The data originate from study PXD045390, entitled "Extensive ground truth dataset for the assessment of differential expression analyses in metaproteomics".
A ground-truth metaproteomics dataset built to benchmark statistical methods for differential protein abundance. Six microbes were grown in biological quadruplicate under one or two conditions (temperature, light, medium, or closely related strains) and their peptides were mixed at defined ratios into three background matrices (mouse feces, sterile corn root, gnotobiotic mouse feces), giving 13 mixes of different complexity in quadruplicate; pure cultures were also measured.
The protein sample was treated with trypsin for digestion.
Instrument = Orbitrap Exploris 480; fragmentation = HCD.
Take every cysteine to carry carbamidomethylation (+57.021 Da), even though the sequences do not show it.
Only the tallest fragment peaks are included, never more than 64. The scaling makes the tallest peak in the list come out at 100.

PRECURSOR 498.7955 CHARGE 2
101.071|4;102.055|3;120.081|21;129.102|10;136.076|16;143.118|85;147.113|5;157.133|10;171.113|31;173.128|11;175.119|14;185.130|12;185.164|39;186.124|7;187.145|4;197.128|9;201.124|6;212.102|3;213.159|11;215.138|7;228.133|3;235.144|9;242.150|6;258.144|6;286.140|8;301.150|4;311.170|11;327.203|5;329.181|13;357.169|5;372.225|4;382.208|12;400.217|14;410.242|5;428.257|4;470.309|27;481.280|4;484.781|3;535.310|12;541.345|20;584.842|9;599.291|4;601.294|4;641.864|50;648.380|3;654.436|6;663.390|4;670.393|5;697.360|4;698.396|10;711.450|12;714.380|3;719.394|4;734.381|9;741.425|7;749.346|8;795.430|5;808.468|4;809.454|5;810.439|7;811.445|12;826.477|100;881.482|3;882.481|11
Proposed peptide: AVN[Deamidated]GLAPVVR
Chance of being right: 99%
Other candidates: -
Modifications: deamidation on N3; Mass error: +0.1 ppm; Intensity explained: 45%; Bond coverage: 5 of 9; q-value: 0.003
Assignments: 175.119: y1+; 470.309: y4+; 541.345: y5+; 711.450: y7+; 826.477: y8+; 171.113: b2+; 286.140: b3+; 809.454: y8-NH3+; 143.118: a2+; 258.144: a3+; 157.133: int LA-CO; 185.130: int LA; 197.128: int PV; 242.150: int GLA